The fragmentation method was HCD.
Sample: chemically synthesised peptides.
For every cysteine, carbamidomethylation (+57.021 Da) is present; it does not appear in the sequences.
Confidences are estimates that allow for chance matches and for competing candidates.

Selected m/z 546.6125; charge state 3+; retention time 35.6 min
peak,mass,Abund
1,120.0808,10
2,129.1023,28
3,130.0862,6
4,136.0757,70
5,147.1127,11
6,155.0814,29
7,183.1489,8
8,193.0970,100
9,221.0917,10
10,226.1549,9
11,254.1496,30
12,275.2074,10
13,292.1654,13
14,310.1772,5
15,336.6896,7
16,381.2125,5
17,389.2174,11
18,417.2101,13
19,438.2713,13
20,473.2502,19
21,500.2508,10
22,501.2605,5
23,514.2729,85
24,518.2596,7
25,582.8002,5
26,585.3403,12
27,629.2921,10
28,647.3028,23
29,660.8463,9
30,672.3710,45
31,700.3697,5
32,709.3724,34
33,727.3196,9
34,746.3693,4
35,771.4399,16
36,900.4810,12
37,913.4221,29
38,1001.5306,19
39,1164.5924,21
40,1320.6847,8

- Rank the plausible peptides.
  GYPGVYTEVSFYKK
ID confidence: high, 99%

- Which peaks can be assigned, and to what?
  120.0808 -> F immonium; 129.1023 -> y1-18; 130.0862 -> y1-17; 136.0757 -> Y immonium; 147.1127 -> y1; 155.0814 -> int. PG; 193.0970 -> a2; 221.0917 -> b2; 254.1496 -> int. PGV; 275.2074 -> y2; 292.1654 -> int. YK; 336.6896 -> y5^2+; 417.2101 -> int. YPGV; 438.2713 -> y3; 473.2502 -> y12^3+; 518.2596 -> int. PGVYT; 582.8002 -> y9^2+; 585.3403 -> y4; 647.3028 -> int. PGVYTE; 660.8463 -> y11^2+; 672.3710 -> y5; 700.3697 -> y12-18^2+; 709.3724 -> y12^2+; 771.4399 -> y6; 900.4810 -> y7; 1001.5306 -> y8; 1164.5924 -> y9; 1320.6847 -> y11
Apparently also in the isolation window: RVSGNPISVCWAYK [z=3] - 310.1772 -> y2; 381.2125 -> y3; 514.2729 -> b5; 727.3196 -> y5; 913.4221 -> y7